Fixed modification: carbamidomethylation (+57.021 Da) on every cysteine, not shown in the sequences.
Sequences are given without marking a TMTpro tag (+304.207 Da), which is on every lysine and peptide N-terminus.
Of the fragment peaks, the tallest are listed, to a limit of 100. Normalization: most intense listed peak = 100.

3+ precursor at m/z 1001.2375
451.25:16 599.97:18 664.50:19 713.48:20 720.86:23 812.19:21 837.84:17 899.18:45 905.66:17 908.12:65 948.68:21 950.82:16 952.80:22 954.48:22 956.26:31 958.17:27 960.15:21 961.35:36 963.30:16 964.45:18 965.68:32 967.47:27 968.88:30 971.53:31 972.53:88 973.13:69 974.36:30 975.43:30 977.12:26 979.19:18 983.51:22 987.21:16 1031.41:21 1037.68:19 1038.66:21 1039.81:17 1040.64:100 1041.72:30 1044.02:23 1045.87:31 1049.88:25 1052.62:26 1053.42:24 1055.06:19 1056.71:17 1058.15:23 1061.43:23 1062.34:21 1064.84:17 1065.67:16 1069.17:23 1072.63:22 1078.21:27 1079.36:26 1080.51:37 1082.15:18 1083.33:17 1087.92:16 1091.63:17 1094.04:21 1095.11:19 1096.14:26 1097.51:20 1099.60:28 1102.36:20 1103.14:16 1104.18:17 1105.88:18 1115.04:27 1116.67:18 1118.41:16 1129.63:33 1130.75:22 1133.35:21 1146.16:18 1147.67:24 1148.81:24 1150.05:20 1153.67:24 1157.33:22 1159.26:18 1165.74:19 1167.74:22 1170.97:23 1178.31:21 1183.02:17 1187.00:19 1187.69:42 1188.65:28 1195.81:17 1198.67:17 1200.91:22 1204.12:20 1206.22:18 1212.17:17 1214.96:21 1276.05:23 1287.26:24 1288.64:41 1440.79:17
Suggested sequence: AILAGGLAGGIEICITFPTEYVK, high, 90%
PTMs: only the fixed ones
Elemental formula: C126[13C]14H227N27[15N]4O38S
Theoretical neutral mass: 3000.6855 Da
Explained intensity: 26%
Bonds covered: 11 of 22
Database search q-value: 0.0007
Protein match: Tricarboxylate transport protein, mitochondrial (SLC25A1, P53007)
Position in protein: 28-50
Species: Homo sapiens
Neutral mass: 3000.691 Da
Residues whose order the peaks leave open: A1-L3, A4-A8, G9-I11, C14-I15, P18-T19, Y21-V22
Peak labels: {"1040.64": "y6", "972.53": "b17-H2O++", "908.12": "b16++", "899.18": "b16-H2O++", "1187.69": "y7", "1288.64": "y8", "1080.51": "b19++", "971.53": "b8", "1041.72": "y6 isotope", "1188.65": "y7 isotope", "1200.91": "y20++", "713.48": "y3", "664.50": "b12++", "599.97": "b11++", "1198.67": "b11", "1440.79": "b13", "451.25": "y1"}

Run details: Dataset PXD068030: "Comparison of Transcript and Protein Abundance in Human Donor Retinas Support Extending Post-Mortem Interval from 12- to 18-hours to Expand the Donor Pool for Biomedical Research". The sample under study is from Homo sapiens. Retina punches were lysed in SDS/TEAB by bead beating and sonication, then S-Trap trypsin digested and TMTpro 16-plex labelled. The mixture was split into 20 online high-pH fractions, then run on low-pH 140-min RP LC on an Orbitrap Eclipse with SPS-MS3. Sample conditions: material: retina (macular punch inferior to fovea); mixed in multiplex: post-mortem interval 12 h and 18 h, 7 donors; fraction: high pH fraction 17% acetonitrile. The protein sample was treated with trypsin for digestion. The spectra come from Orbitrap Eclipse, and fragmentation was by CID. Fragment tolerance: 0.5 m/z.